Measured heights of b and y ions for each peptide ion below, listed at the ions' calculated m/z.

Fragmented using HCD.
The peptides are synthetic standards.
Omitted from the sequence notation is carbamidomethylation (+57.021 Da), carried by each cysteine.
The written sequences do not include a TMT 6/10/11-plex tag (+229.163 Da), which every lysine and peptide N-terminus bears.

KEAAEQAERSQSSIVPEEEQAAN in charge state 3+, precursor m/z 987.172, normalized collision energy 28
- 133.061	2 <y1>
- 204.098	1 <y2>
- 275.135	2 <y3>
- 403.194	3 <y4>
- 593.845	1 <b7 2+>
- 736.417	1 <b9 2+>
- 843.962	2 <b11 2+>
- 887.374	21 <y8>
- 930.994	5 <b13 2+>
- 986.443	3 <y9>
- 987.536	51 <b14 2+>
- 1037.071	100 <b15 2+>
- 1150.118	4 <b17 2+>
- 1214.640	4 <b18 2+>
- 1279.161	5 <b19 2+>
- 1343.190	1 <b20 2+>

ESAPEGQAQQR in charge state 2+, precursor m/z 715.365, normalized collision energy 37
- 175.119	51 <y1>
- 303.178	13 <y2>
- 359.213	54 <b1>
- 446.245	51 <b2>
- 502.273	16 <y4>
- 517.282	95 <b3>
- 687.353	46 <y6>
- 743.377	65 <b5>
- 800.399	22 <b6>
- 913.449	100 <y8>
- 928.457	50 <b7>
- 984.486	29 <y9>
- 999.494	33 <b8>
- 1071.518	71 <y10>
- 1127.553	20 <b9>
- 1255.612	17 <b10>

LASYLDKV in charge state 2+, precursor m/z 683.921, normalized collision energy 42
- 343.254	76 <b1>
- 414.291	50 <b2>
- 475.344	100 <y2>
- 501.323	46 <b3>
- 590.371	17 <y3>
- 664.387	28 <b4>
- 703.455	12 <y4>
- 777.471	9 <b5>
- 866.518	7 <y5>
- 892.498	27 <b6>
- 953.551	6 <y6>
- 1024.588	7 <y7>

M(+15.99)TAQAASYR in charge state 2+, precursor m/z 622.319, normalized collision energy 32
- 175.119	40 <y1>
- 338.182	5 <y2>
- 377.206	11 <b1>
- 425.214	7 <y3>
- 478.253	5 <b2>
- 496.251	6 <y4>
- 549.290	9 <b3>
- 567.289	10 <y5>
- 677.349	15 <b4>
- 695.347	12 <y6>
- 748.386	14 <b5>
- 766.384	100 <y7>
- 819.423	21 <b6>
- 867.432	51 <y8>
- 906.455	16 <b7>
- 1069.519	8 <b8>

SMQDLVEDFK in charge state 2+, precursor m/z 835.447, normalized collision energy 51
- 317.202	80 <b1>
- 376.276	18 <y1>
- 448.243	30 <b2>
- 523.344	18 <y2>
- 576.301	21 <b3>
- 638.371	3 <y3>
- 691.328	100 <b4>
- 767.414	2 <y4>
- 804.412	6 <b5>
- 903.481	1 <b6>

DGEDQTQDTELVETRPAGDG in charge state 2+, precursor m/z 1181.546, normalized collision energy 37
- 191.066	2 <y2>
- 319.125	2 <y4>
- 345.197	51 <b1>
- 402.219	10 <b2>
- 416.178	33 <y5>
- 531.261	28 <b3>
- 572.279	6 <y6>
- 646.288	100 <b4>
- 673.326	52 <y7>
- 774.347	25 <b5>
- 802.369	13 <y8>
- 875.394	14 <b6>
- 901.437	11 <y9>
- 973.961	6 <b15 2+>
- 1003.453	11 <b7>
- 1014.521	14 <y10>
- 1118.480	31 <b8>
- 1143.564	5 <y11>
- 1144.030	12 <b19 2+>
- 1219.528	5 <b9>
- 1244.612	33 <y12>
- 1348.570	11 <b10>
- 1359.639	5 <y13>
- 1461.654	6 <b11>
- 1487.697	3 <y14>
- 1588.745	3 <y15>
- 1716.803	5 <y16>

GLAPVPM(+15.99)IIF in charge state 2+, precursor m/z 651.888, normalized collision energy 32
- 166.086	1 <y1>
- 279.170	4 <y2>
- 400.276	3 <b2>
- 471.313	11 <b3>
- 568.366	5 <b4>
- 636.343	3 <y5>
- 667.434	100 <b5>
- 911.522	17 <b7>
- 1024.606	5 <b8>

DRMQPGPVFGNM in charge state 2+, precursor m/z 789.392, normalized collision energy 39
- 150.058	19 <y1>
- 264.101	16 <y2>
- 321.123	8 <y3>
- 345.197	31 <b1>
- 457.739	100 <b6 2+>
- 468.191	4 <y4>
- 501.298	21 <b2>
- 506.266	89 <b7 2+>
- 555.800	42 <b8 2+>
- 629.334	11 <b9 2+>
- 632.339	17 <b3>
- 657.845	10 <b10 2+>
- 664.312	3 <y6>
- 714.866	6 <b11 2+>
- 760.397	19 <b4>
- 818.387	6 <y8>
- 857.450	2 <b5>
- 914.472	20 <b6>
- 1011.524	2 <b7>
- 1110.593	5 <b8>
- 1233.587	3 <y11>
- 1257.661	1 <b9>
- 1314.683	1 <b10>

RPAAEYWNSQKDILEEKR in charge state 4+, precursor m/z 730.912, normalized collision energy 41
- 175.119	90 <y1>
- 193.639	4 <b1 2+>
- 266.692	74 <y2 2+>
- 313.203	6 <b4 2+>
- 331.213	37 <y3 2+>
- 377.724	50 <b5 2+>
- 386.271	72 <b1>
- 395.735	4 <y4 2+>
- 452.277	9 <y5 2+>
- 459.256	20 <b6 2+>
- 508.819	100 <y6 2+>
- 532.377	23 <y2>
- 539.663	3 <y9 3+>
- 552.295	18 <b7 2+>
- 554.361	3 <b3>
- 566.332	9 <y7 2+>
- 568.673	7 <y10 3+>
- 606.688	6 <y11 3+>
- 609.317	19 <b8 2+>
- 625.398	9 <b4>
- 635.672	20 <b12 3+>
- 652.833	7 <b9 2+>
- 668.714	7 <y12 3+>
- 673.367	4 <b13 3+>
- 716.862	6 <b10 2+>
- 723.069	3 <y13 3+>
- 744.961	9 <y8 2+>
- 754.441	34 <b5>
- 790.462	10 <y4>
- 808.990	6 <y9 2+>
- 845.792	13 <y17 3+>
- 852.506	10 <y10 2+>
- 895.491	4 <b11 2+>
- 903.546	11 <y5>
- 909.528	14 <y11 2+>
- 916.176	24 <b17 3+>
- 917.504	38 <b6>
- 953.005	37 <b12 2+>
- 1002.568	10 <y12 2+>
- 1009.547	4 <b13 2+>
- 1016.630	17 <y6>
- 1103.583	4 <b7>
- 1131.657	7 <y7>
- 1268.184	4 <y17 2+>

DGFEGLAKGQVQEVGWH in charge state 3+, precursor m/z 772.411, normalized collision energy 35
- 156.077	100 <y1>
- 342.156	11 <y2>
- 345.197	14 <b1>
- 399.178	16 <y3>
- 402.219	2 <b2>
- 498.246	6 <y4>
- 549.287	4 <b3>
- 627.289	1 <y5>
- 638.869	16 <b8 2+>
- 667.379	6 <b9 2+>
- 678.330	7 <b4>
- 731.409	28 <b10 2+>
- 735.351	7 <b5>
- 780.943	18 <b11 2+>
- 819.452	1 <y13 2+>
- 844.972	23 <b12 2+>
- 848.435	6 <b6>
- 909.494	42 <b13 2+>
- 919.472	4 <b7>
- 959.028	15 <b14 2+>
- 987.538	28 <b15 2+>
- 1080.578	5 <b16 2+>

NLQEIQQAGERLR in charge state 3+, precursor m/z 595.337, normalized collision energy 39
- 175.119	52 <y1>
- 222.656	26 <y3 2+>
- 288.203	14 <y2>
- 315.688	3 <y5 2+>
- 344.213	51 <b1>
- 351.206	6 <y6 2+>
- 415.236	7 <y7 2+>
- 444.304	7 <y3>
- 457.297	50 <b2>
- 479.265	9 <y8 2+>
- 535.807	18 <y9 2+>
- 585.356	64 <b3>
- 600.328	4 <y10 2+>
- 630.368	9 <y5>
- 664.357	4 <y11 2+>
- 701.405	12 <y6>
- 714.398	100 <b4>
- 720.900	5 <y12 2+>
- 748.905	6 <b11 2+>
- 805.447	8 <b12 2+>
- 827.482	21 <b5>
- 829.464	10 <y7>
- 955.541	6 <b6>
- 957.522	6 <y8>
- 1070.607	1 <y9>
- 1083.600	1 <b7>

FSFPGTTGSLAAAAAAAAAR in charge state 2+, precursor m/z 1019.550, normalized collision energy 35
- 175.119	20 <y1>
- 246.156	3 <y2>
- 317.193	4 <y3>
- 377.239	46 <b1>
- 388.230	5 <y4>
- 459.267	6 <y5>
- 464.271	88 <b2>
- 530.305	6 <y6>
- 601.342	7 <y7>
- 611.339	76 <b3>
- 672.379	8 <y8>
- 708.392	3 <b4>
- 714.384	7 <y17 2+>
- 743.416	11 <y9>
- 765.413	8 <b5>
- 787.918	2 <y18 2+>
- 814.453	14 <y10>
- 866.461	10 <b6>
- 927.537	7 <y11>
- 967.509	6 <b7>
- 1014.569	6 <y12>
- 1024.530	3 <b8>
- 1071.591	18 <y13>
- 1111.562	9 <b9>
- 1172.638	15 <y14>
- 1224.646	4 <b10>
- 1273.686	7 <y15>
- 1295.683	5 <b11>
- 1330.707	14 <y16>
- 1366.720	5 <b12>
- 1427.760	100 <y17>
- 1437.758	4 <b13>
- 1508.795	2 <b14>
- 1574.828	12 <y18>
- 1579.832	2 <b15>
- 1650.869	1 <b16>
- 1661.861	21 <y19>
- 1863.980	3 <b19>